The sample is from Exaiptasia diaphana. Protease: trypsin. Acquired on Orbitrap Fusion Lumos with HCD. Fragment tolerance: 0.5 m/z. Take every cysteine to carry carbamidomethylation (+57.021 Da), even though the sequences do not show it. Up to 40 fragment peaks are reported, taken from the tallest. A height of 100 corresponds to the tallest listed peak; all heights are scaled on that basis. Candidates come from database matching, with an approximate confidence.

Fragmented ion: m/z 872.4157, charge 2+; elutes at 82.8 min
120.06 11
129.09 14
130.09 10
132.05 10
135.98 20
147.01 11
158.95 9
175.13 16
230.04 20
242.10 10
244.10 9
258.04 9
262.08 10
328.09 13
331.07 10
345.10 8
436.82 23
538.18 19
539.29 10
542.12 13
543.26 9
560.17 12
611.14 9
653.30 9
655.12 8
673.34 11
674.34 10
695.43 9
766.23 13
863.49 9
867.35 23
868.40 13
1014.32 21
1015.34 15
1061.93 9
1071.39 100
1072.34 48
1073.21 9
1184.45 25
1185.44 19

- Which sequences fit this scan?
  NDDNTLGFTLDLYSR 0.99

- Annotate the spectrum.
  {"175.13": "y1", "262.08": "y2", "538.18": "y4", "653.30": "y5", "766.23": "y6", "867.35": "y7", "1014.32": "y8", "1071.39": "y9", "1184.45": "y10", "230.04": "b2", "345.10": "b3", "560.17": "b5", "673.34": "b6", "244.10": "y2-H2O", "328.09": "b3-NH3", "542.12": "b5-H2O", "655.12": "b6-H2O", "863.49": "prec-H2O^2", "120.06": "Imm-F", "135.98": "Imm-Y", "868.40": "y7 13C", "1015.34": "y8 13C", "1072.34": "y9 13C", "1185.44": "y10 13C"}

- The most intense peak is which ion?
  mz=1071.39; ion=y9; description=the last 9 residues (GFTLDLYSR), charge 1+

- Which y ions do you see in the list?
  y1, y2, y4, y5, y6, y7, y8, y9 and y10.

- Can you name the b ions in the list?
  b2, b3, b5 and b6.